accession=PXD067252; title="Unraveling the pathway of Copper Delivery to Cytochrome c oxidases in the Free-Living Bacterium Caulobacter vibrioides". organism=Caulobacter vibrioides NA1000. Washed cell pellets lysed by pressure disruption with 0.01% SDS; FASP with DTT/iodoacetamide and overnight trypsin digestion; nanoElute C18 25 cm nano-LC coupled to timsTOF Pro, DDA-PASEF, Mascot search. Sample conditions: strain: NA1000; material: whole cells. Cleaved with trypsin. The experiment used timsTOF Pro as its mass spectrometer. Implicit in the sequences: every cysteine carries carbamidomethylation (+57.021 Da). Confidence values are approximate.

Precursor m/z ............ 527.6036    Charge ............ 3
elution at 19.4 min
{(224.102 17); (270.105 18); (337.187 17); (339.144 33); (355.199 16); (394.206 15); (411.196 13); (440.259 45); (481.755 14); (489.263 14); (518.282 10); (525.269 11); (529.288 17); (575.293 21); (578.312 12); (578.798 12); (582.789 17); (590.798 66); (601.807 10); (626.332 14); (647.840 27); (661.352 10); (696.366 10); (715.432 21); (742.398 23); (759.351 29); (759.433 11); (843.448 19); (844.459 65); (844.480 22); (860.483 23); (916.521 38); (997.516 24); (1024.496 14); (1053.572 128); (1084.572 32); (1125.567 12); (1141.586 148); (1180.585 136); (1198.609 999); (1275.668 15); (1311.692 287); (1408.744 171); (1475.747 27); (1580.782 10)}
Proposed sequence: DGPIGGSHTYRPPAR
Est. probability: 80%
Could also be: DGPLGGSHTYRPPAR 15%
I/L variants: identical fragment masses.
Measured neutral mass: 1579.789 Da
Peak identities under the best match: {"b3": 270.105, "GGSH internal": 339.144, "y4": 440.259, "y14(3+)": 489.263, "y11-H2O(2+)": 590.798, "y12-NH3(2+)": 647.840, "y13-NH3(2+)": 696.366, "y6-NH3": 742.398, "y6": 759.433, "y7-NH3": 843.448, "y7": 860.483, "y8": 997.516, "y9": 1084.572, "y10": 1141.586, "y11-H2O": 1180.585, "y11": 1198.609, "y12": 1311.692, "y13": 1408.744}